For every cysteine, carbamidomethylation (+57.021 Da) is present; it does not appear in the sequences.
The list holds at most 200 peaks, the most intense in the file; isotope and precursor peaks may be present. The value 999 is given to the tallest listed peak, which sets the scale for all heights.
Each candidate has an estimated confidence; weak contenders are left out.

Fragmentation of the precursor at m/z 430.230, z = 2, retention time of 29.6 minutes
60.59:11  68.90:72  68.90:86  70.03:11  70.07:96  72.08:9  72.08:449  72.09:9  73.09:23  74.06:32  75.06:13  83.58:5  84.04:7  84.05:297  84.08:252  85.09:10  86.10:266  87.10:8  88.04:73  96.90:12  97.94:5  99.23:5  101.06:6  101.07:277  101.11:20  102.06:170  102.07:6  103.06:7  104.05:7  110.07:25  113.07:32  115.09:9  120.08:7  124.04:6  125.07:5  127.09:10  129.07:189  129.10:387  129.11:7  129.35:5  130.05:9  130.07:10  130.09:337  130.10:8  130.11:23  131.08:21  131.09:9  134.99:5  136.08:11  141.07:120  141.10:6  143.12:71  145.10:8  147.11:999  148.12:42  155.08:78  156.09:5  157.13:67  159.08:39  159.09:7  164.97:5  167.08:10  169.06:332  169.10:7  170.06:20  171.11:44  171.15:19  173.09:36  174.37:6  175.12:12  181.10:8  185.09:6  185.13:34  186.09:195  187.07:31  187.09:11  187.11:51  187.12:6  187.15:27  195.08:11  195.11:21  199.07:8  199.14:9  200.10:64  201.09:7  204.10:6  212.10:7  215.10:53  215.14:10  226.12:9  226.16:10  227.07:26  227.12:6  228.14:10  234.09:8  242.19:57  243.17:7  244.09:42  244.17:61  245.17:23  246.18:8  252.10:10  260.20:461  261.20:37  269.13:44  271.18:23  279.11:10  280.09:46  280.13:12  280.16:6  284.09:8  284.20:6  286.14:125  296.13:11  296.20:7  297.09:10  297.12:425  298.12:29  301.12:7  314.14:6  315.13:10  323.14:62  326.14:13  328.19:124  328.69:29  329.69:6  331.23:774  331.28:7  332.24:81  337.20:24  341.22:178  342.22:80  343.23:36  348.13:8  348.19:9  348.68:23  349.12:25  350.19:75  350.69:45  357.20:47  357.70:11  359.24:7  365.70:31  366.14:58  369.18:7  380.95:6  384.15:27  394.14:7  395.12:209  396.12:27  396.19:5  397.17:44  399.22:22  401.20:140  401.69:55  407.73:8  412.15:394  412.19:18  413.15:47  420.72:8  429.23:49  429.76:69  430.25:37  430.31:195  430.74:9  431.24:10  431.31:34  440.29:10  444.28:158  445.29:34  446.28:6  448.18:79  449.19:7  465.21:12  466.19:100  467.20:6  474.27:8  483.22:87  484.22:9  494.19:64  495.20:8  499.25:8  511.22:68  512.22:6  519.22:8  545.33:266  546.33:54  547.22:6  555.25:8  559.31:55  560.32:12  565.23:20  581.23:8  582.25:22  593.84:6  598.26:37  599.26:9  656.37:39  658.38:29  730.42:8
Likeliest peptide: EGQDVALK
Est. probability: 0.99
PTMs: none
Elemental formula: C36H62N10O14
Calculated monoisotopic mass: 858.4447 Da
Explained intensity: 66%
Cleavages seen: 6 of 7
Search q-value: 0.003
From protein: Large ribosomal subunit protein mL54 (Mrpl54, Q9CPW3)
Precursor neutral mass: 858.445 Da
Order taken from the database: D4-V5
Interpreted peaks: 147.11 y1; 260.20 y2; 331.23 y3; 545.33 y5; 337.20 y6 2+; 730.42 y7; 187.07 b2; 315.13 b3; 129.10 y1-H2O; 130.09 y1-NH3; 242.19 y2-H2O; 243.17 y2-NH3; 656.37 y6-NH3; 328.19 y6-H2O 2+; 357.20 y7-NH3 2+; 169.06 b2-H2O; 297.12 b3-H2O; 412.15 b4-H2O; 511.22 b5-H2O; 582.25 b6-H2O; 102.06 a1; 159.08 a2; 143.12 VA-CO internal; 157.13 AL-CO internal; 171.11 VA internal; 185.13 AL internal; 186.09 GQ internal; 187.11 DV-CO internal; 215.10 DV internal; 244.09 QD internal; 284.20 VAL internal; 286.14 DVA internal; 301.12 GQD internal; 399.22 DVAL internal; 72.08 imm. V; 84.05 imm. E-H2O; 84.08 imm. K-NH3; 86.10 imm. L/I; 88.04 imm. D; 101.07 imm. Q; 101.11 imm. K; 73.09 imm. V M+1; 85.09 imm. K-NH3 M+1; 87.10 imm. L/I M+1; 102.07 imm. Q M+1; 103.06 a1 M+1; 148.12 y1 M+1; 170.06 b2-H2O M+1; 187.09 GQ internal M+1; 261.20 y2 M+1; 298.12 b3-H2O M+1; 328.69 y6-H2O 2+ M+1; 332.24 y3 M+1; 357.70 y7-NH3 2+ M+1; 413.15 b4-H2O M+1; 546.33 y5 M+1

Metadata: The sample was sourced from Mus musculus. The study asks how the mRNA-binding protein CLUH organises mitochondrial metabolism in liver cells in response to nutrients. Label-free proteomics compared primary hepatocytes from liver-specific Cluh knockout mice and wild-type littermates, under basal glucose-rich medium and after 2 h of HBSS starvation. Conditions of this sample: material: primary hepatocytes; genotype: liver-specific Cluh knockout. Digested with trypsin. The spectra come from Q Exactive, and fragmentation was by HCD.